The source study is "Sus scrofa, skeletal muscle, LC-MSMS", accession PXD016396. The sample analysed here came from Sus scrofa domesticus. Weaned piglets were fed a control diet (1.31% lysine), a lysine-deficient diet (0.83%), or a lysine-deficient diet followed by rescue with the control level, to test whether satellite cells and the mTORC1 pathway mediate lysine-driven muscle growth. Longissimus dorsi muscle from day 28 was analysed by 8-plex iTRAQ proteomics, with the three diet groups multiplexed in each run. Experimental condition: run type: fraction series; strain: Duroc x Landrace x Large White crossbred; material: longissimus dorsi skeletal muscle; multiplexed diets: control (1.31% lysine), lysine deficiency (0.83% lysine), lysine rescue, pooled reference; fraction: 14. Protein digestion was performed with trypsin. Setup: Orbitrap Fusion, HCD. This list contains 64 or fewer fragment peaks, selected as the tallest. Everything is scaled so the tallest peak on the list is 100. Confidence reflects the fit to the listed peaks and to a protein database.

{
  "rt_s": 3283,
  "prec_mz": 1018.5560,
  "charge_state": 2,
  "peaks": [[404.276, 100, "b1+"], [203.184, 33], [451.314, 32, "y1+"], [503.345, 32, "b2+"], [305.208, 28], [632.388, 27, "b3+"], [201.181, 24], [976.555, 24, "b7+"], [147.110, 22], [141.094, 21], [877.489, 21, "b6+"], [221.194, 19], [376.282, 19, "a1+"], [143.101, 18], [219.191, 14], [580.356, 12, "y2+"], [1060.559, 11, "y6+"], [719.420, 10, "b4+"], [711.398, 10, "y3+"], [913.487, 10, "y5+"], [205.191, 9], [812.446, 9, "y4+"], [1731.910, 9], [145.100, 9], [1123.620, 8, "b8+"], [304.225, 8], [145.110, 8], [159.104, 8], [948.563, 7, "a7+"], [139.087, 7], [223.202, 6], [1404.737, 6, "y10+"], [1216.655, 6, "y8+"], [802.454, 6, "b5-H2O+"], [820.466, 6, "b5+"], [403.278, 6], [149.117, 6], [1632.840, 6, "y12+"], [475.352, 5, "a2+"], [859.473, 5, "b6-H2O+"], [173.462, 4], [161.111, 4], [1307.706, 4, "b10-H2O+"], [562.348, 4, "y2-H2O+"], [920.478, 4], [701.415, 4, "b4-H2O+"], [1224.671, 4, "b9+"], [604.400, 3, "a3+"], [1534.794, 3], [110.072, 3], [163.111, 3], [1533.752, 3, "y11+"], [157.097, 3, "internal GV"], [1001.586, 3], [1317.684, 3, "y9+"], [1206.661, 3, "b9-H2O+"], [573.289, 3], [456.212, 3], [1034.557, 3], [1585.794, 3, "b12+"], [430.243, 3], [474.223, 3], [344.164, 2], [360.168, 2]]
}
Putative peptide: (itraq8)-VVESTGVFTTMEK(itraq8) (0.99)
Modified residues: an iTRAQ 8-plex tag on the N-terminus and an iTRAQ 8-plex tag on K13
Elemental formula: C76[13C]14H150N20[15N]2O28S
Error: -7.2 ppm
Matched intensity: 58%
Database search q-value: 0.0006
Measured neutral mass: 2035.097 Da
Peptide ends: one end was not made by the enzyme
Residues whose order the peaks leave open: none